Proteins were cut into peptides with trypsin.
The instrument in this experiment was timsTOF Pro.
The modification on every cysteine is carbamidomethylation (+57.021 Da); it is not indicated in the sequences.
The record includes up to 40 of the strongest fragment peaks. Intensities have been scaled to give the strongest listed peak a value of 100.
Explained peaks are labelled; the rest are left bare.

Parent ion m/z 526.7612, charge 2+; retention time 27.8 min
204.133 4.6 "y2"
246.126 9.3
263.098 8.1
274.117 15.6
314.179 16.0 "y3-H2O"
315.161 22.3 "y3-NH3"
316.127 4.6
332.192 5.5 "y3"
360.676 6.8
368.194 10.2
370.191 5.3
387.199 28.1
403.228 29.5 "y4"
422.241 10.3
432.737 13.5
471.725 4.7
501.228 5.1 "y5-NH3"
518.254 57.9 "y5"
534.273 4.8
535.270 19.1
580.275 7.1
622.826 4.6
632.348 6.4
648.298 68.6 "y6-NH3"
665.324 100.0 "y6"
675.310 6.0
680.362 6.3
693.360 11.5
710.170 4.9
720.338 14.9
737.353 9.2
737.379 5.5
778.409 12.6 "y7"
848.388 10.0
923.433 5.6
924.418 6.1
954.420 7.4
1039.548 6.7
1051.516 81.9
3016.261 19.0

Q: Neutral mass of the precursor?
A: With 1.00728 as the proton mass, (m/z − 1.00728) × 2 = 1051.508 Da.

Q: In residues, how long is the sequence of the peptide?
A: 9 amino acid residues.

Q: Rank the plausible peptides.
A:
1. [Gln->pyro-Glu]-QYIFDAQGK, probable

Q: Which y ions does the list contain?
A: y2, y3, y4, y5, y6 and y7.

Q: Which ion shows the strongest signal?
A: The peak at m/z 665.324 is assigned to y6, which represents the last 6 residues (FDAQGK), charge 1+.

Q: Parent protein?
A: TonB-dependent outer membrane receptor (CCNA_01155, A0A0H3C8S1), residues 244 to 252.